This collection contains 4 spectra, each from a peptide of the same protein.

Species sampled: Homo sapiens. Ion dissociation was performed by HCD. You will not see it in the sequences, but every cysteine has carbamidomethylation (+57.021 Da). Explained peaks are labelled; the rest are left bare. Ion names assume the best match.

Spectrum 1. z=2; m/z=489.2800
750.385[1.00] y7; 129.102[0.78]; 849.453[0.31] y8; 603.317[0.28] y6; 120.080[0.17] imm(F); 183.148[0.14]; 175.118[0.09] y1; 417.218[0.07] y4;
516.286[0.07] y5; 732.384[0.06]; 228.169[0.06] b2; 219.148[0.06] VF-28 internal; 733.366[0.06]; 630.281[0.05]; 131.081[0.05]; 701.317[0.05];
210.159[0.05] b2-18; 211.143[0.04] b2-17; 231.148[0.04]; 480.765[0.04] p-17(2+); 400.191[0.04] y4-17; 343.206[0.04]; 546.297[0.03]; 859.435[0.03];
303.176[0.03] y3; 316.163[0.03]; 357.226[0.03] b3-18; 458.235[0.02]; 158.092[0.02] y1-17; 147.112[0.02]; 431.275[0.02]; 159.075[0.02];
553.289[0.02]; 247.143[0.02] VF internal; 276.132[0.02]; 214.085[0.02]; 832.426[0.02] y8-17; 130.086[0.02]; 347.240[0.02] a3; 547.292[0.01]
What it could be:
1. KVFSVNGAR, secure, 99%

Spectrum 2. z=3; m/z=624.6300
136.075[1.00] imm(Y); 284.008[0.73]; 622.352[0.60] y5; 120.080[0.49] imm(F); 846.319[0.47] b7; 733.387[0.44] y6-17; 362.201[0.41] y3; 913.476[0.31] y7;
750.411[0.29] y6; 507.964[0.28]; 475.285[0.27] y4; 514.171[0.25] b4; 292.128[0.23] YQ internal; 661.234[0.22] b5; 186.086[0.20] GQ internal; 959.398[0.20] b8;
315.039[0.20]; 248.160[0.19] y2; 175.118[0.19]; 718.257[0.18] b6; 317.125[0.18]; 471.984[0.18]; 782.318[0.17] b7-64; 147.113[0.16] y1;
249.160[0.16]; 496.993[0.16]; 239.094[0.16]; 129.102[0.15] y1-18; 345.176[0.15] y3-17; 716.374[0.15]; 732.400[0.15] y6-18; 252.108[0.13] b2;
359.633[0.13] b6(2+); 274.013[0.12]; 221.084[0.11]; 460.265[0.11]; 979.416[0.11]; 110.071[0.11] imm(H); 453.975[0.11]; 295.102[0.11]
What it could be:
1. NHM[Oxidation]DFGQLYQFLNTK, probable, 90%

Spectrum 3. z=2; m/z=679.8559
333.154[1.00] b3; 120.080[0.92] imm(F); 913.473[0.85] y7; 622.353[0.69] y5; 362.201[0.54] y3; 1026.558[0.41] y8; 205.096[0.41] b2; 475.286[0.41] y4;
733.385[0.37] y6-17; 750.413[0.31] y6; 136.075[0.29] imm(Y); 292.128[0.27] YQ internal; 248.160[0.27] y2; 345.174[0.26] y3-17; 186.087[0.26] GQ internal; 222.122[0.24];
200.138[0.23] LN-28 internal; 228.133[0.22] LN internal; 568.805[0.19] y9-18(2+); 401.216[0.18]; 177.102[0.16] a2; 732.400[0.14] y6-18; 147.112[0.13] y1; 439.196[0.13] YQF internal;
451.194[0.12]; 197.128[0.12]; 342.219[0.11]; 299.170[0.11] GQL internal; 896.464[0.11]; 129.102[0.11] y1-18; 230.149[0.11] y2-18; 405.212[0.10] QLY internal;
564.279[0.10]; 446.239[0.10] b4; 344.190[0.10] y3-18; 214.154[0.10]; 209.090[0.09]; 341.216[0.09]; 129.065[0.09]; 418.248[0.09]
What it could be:
1. FGQLYQFLNTK, secure, 99%

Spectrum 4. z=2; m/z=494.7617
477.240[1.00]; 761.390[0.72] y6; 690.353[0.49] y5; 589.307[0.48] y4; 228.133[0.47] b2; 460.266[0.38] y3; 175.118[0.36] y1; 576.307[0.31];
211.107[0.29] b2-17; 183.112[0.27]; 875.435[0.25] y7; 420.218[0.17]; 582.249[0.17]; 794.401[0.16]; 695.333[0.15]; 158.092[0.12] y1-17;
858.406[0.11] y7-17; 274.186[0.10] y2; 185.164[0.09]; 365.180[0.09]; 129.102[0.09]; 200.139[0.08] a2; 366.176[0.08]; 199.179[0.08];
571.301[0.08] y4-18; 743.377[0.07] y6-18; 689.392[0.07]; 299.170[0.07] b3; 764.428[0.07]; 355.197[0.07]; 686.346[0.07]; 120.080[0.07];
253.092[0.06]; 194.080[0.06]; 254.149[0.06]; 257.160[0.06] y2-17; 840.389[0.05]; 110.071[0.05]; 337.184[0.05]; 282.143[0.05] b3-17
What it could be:
1. LNATEWVR, secure, 99%

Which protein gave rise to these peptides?
RWD domain-containing protein 2B (RWDD2B, P57060).

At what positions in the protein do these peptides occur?
LNATEWVR (152-159), KVFSVNGAR (280-288), NHMDFGQLYQFLNTK (290-304), FGQLYQFLNTK (294-304).

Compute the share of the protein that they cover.
In residues: 32 of 319, or 10%.